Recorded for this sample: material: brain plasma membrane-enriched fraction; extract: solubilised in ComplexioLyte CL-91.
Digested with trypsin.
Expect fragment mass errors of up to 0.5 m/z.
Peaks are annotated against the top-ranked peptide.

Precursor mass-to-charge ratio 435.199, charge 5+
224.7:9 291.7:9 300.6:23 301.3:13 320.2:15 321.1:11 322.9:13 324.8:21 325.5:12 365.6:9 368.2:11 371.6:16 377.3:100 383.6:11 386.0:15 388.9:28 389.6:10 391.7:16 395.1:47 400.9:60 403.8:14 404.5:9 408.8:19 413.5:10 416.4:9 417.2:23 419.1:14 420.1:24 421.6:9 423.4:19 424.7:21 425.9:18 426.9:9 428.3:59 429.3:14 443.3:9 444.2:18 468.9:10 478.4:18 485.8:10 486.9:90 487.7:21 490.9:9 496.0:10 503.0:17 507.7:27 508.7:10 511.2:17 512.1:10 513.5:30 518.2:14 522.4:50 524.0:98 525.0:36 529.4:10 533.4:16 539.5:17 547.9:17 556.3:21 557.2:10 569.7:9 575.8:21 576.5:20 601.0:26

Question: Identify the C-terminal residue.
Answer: K (lysine).

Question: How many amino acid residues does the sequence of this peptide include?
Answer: 18 amino acid residues.

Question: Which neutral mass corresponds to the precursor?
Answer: Evaluating 5 × (m/z − 1.00728) gives 2170.959 Da.

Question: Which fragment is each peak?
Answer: 444.2 (y3 +C[+57.0215]HK); 486.9 (y8++); 522.4 (y9++ +A); 320.2 (b2 +RY); 377.3 (b9+++); 601.0 (b10++ +A); 400.9 (b10+++)

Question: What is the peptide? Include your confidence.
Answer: RYQGEHKDDAPTC[+57.0215]GIC[+57.0215]HK, 98%